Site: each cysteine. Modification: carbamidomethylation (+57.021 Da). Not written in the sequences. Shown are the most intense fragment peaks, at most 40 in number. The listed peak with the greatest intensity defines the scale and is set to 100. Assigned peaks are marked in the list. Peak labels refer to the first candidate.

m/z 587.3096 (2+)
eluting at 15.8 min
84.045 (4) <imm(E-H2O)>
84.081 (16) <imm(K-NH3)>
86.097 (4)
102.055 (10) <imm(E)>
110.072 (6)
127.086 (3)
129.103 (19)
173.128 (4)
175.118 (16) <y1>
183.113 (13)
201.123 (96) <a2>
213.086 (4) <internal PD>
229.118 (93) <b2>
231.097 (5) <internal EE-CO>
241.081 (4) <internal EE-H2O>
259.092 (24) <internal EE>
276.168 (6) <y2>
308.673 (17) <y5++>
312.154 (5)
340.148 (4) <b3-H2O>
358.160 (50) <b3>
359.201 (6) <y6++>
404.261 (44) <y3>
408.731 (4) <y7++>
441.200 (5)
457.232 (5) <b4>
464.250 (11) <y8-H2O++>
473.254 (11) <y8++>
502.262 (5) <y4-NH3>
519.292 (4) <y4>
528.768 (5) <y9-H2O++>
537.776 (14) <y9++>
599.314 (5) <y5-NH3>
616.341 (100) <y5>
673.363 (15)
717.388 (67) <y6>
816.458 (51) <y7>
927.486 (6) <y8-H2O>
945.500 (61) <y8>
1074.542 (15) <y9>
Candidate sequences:
#1 VEEVTPDKTR [0.99]
Molecular formula: C49H84N14O19 | Calculated mass: 1172.6037 Da | Explained intensity: 91% | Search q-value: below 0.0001 | Observed mass: 1172.605 Da

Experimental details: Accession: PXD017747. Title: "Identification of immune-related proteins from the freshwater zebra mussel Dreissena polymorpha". Species of origin: Dreissena polymorpha. The protease here was trypsin. The mass spectrometer was Q Exactive HF.